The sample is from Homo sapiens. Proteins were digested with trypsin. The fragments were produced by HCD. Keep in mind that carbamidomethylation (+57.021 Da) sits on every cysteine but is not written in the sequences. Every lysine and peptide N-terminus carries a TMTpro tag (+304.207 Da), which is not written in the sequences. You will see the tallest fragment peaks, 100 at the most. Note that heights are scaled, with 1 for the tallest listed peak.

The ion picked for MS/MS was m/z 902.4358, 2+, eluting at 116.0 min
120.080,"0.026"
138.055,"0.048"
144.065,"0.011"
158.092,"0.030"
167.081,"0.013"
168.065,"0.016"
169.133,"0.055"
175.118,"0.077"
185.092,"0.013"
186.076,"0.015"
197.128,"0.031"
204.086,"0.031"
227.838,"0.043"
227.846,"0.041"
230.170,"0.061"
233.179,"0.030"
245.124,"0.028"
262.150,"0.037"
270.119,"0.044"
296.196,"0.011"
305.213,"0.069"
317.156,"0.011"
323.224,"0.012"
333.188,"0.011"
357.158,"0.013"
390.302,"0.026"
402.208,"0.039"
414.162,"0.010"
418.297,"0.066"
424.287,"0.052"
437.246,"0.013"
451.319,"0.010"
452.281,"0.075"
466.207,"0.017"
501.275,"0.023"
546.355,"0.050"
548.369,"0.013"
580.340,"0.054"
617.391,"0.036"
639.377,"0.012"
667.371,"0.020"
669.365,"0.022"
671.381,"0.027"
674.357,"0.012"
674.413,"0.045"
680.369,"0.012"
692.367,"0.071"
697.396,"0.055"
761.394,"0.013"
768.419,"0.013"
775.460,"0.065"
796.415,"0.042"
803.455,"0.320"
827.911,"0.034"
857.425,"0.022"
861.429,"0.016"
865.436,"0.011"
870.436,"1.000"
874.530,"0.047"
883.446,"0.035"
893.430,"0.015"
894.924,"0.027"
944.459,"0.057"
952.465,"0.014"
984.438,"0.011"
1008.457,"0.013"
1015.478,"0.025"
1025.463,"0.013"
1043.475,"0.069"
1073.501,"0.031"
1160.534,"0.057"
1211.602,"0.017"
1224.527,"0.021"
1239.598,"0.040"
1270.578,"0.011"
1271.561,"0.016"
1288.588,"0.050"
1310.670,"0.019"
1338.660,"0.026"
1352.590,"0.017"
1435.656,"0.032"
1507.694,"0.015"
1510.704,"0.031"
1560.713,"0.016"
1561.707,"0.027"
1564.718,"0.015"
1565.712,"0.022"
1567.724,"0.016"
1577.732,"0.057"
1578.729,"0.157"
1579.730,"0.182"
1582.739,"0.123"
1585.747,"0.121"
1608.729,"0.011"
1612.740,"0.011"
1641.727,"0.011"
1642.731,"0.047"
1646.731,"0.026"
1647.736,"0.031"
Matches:
1. FQSESCPVVGM(ox)SR (confidence 99%)
Modified residues: oxidation on M11
Explained intensity: 48%
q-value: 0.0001
Organism: Homo sapiens
Residues whose order the peaks leave open: P7-V8, G10-M11
Peak identities:
- p-CH4SO++, 870.436
- y1+, 175.118
- b1+, 452.281
- b6+, 1043.475
- intact tag, 305.213
- y11-CH4SO+, 1160.534
- y9-CH4SO+, 944.459
- y7-CH4SO+, 697.396
- b2+, 580.340
- a1+, 424.287
- y12-CH4SO+, 1288.588
- b4+, 796.415
- b8+, 1239.598
- y4-CH4SO+, 402.208
- y2+, 262.150
- b5+, 883.446
- y10-CH4SO+, 1073.501
- y1-NH3+, 158.092
- y2-NH3+, 245.124
- imm(F), 120.080
- b9+, 1338.660
- a6+, 1015.478
- y5-CH4SO+, 501.275
- y8-CH4SO+, 857.425
- y11+, 1224.527
- b3+, 667.371
- a9+, 1310.670
- a8+, 1211.602
- y4+, 466.207
- y12+, 1352.590
- p-H2O++, 893.430
- y7+, 761.394
- a4+, 768.419
- y9+, 1008.457
- b6-H2O+, 1025.463
- a3+, 639.377
- b5-H2O+, 865.436
- b12-NH3+, 1612.740